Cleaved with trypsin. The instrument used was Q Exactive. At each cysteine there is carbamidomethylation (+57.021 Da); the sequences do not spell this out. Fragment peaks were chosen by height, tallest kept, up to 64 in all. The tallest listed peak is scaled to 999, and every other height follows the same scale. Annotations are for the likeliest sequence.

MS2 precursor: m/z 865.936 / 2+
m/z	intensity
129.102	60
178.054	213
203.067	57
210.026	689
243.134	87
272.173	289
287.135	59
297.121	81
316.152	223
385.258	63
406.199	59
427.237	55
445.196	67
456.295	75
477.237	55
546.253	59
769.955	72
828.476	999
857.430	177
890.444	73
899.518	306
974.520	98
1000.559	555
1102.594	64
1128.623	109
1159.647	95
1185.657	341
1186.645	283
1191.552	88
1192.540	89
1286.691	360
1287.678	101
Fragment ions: y2 at 272.173, y3 at 385.258, y4 at 456.295, y7 at 828.476, y8 at 899.518, y9 at 1000.559, y10 at 1128.623, y12 at 1286.691, b2 at 203.067, b3 at 316.152, b4 at 445.196, p-NH3^2 at 857.430, LE internal at 243.134, TGQ internal at 287.135
Candidate: SDLETGQTAPQFALPR
Probability: 0.99
Competing matches: none
Modifications: none | Elemental formula: C75H119N21O26 | Theoretical neutral mass: 1729.8635 Da | Share of listed intensity explained: 57% | Bonds covered: 10 of 15 | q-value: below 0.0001 | Order taken from the database: S1-D2, T5-G6, P10-F12, P15-R16